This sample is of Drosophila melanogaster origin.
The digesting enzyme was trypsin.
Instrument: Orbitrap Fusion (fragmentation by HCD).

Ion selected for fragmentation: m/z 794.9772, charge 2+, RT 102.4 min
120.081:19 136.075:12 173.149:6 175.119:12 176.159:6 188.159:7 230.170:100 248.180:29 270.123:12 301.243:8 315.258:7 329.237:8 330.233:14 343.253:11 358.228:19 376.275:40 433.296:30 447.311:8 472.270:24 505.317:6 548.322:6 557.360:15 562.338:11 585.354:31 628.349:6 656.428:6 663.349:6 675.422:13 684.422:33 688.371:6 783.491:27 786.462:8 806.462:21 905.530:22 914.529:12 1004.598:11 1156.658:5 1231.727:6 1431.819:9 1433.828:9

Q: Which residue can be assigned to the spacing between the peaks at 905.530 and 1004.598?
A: The difference is 99.068, which corresponds to valine (V), residue mass 99.068.

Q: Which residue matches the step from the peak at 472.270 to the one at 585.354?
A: A residue mass of 113.084, that of leucine or isoleucine (L/I), matches the observed gap of 113.084.

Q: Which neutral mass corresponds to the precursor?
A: 1587.940 Da; that is (m/z − 1.00728) times 2.

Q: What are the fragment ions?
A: 230.170 is tag ion; 330.233 is a1; 358.228 is b1; 376.275 is y1; 433.296 is y2; 472.270 is b2; 557.360 is a3; 562.338 is y3; 585.354 is b3; 656.428 is a4; 675.422 is y4; 684.422 is b4; 783.491 is b5; 786.462 is precursor-17^2; 806.462 is y5; 905.530 is y6; 914.529 is b6; 1004.598 is y7; 1156.658 is b8; 1231.727 is y9

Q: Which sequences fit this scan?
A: (+229.16)-QNLVVMLEGK(+229.16) - 0.99

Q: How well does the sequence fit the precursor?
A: The error is -1.6 ppm, given a calculated m/z of 794.9785.

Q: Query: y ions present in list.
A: y1, y2, y3, y4, y5, y6, y7 and y9.